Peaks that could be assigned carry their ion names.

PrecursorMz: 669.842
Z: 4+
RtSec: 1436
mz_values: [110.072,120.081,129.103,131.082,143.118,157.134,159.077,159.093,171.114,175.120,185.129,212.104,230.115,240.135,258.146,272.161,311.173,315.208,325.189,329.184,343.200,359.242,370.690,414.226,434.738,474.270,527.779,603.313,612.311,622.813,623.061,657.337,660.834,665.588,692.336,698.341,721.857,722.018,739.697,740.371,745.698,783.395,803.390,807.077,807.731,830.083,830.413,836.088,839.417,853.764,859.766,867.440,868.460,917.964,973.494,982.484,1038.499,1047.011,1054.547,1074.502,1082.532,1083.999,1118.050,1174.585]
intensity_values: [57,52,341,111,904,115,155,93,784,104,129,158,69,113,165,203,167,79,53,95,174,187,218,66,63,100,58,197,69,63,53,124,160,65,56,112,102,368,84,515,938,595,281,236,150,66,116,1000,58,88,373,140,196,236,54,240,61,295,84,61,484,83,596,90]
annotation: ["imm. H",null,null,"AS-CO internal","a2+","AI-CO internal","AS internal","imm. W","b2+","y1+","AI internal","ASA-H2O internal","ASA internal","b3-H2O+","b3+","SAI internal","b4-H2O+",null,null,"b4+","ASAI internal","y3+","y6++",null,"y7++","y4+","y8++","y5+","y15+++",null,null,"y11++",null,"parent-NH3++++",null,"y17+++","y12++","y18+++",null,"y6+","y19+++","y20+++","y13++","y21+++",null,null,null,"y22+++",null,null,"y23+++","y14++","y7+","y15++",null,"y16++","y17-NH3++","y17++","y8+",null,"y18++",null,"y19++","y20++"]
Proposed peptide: VASAIAAEETKYEASTWKHEDLAR
How sure: 0.99
Modifications: none | Cleavages seen: 20 of 23 | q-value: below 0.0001 | Protein's organism: Nitratidesulfovibrio vulgaris | Observed mass: 2675.339 Da

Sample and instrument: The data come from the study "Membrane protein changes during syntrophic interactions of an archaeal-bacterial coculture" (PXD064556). Organisms in this study: Nitratidesulfovibrio vulgaris str. Hildenborough and Methanococcus maripaludis S2. The sample: material: whole cells; medium: CCMA medium, anaerobic, 37 °C; time: stationary phase. Proteolysis: trypsin. Acquired on Orbitrap Exploris 480 with HCD.